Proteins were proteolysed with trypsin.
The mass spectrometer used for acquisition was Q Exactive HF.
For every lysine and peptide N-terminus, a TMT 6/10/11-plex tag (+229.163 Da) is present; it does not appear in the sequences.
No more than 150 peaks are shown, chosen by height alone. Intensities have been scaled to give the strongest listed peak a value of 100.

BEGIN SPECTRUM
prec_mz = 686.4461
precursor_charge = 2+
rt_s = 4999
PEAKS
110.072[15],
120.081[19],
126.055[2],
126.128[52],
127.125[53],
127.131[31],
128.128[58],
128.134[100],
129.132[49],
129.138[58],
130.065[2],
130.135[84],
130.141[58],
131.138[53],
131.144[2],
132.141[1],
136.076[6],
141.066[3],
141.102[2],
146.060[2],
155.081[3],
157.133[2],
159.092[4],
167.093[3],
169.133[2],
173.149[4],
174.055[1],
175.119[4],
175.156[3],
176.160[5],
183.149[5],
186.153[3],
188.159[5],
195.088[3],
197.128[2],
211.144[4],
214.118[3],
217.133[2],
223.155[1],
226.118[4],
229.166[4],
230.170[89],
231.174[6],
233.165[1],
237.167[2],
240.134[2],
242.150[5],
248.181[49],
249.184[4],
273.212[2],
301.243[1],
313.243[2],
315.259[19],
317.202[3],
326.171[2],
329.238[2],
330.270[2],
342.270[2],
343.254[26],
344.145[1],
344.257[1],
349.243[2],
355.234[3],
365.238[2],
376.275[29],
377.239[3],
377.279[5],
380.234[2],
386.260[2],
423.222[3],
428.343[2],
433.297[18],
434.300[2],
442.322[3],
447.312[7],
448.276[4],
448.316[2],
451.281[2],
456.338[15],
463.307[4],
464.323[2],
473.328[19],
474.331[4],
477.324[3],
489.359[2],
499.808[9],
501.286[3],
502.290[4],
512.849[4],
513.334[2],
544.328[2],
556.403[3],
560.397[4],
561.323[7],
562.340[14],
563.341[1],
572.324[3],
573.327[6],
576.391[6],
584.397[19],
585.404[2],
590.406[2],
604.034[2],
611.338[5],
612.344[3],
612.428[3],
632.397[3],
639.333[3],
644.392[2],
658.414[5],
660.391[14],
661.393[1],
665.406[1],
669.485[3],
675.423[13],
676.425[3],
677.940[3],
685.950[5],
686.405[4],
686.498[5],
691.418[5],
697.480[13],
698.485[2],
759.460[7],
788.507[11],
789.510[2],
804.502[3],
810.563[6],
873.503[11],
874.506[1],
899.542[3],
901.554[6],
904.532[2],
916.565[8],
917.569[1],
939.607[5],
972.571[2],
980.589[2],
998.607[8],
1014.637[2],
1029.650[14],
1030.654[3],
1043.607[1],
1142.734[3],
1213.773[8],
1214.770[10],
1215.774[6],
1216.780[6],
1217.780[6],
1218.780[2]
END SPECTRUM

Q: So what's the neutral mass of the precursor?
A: 1370.878 Da, i.e. (m/z − 1.00728) × 2.

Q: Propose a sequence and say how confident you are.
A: ILQLIEGK [0.99]

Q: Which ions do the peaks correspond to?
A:
* 126.128 = reporter ion
* 127.125 = reporter ion
* 127.131 = reporter ion
* 128.128 = reporter ion
* 128.134 = reporter ion
* 129.132 = reporter ion
* 129.138 = reporter ion
* 130.135 = reporter ion
* 130.141 = reporter ion
* 131.138 = reporter ion
* 131.144 = reporter ion
* 132.141 = reporter ion 13C
* 230.170 = tag ion
* 231.174 = tag ion 13C
* 315.259 = a1
* 343.254 = b1
* 344.257 = b1 13C
* 355.234 = internal LQL
* 376.275 = y1
* 377.279 = y1 13C
* 428.343 = a2
* 433.297 = y2
* 434.300 = y2 13C
* 456.338 = b2
* 544.328 = y3-H2O
* 556.403 = a3
* 562.340 = y3
* 563.341 = y3 13C
* 584.397 = b3
* 585.404 = b3 13C
* 669.485 = a4
* 675.423 = y4
* 676.425 = y4 13C
* 677.940 = parent-NH3++
* 697.480 = b4
* 698.485 = b4 13C
* 788.507 = y5
* 789.510 = y5 13C
* 810.563 = b5
* 899.542 = y6-NH3
* 916.565 = y6
* 917.569 = y6 13C
* 939.607 = b6
* 1029.650 = y7
* 1030.654 = y7 13C

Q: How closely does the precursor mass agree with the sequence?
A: m/z (calc) = 686.4524; error = -9.2 ppm.

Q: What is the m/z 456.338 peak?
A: That's b2 at m/z 456.338, in other words the first 2 residues (IL), charge 1+.

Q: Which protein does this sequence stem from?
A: 3'(2'),5'-bisphosphate nucleotidase 1 (BPNT1, A0A3Q2HBV4), residues 248 to 255 (shared; other genes: 1).

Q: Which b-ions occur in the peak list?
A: b1, b2, b3, b4, b5 and b6.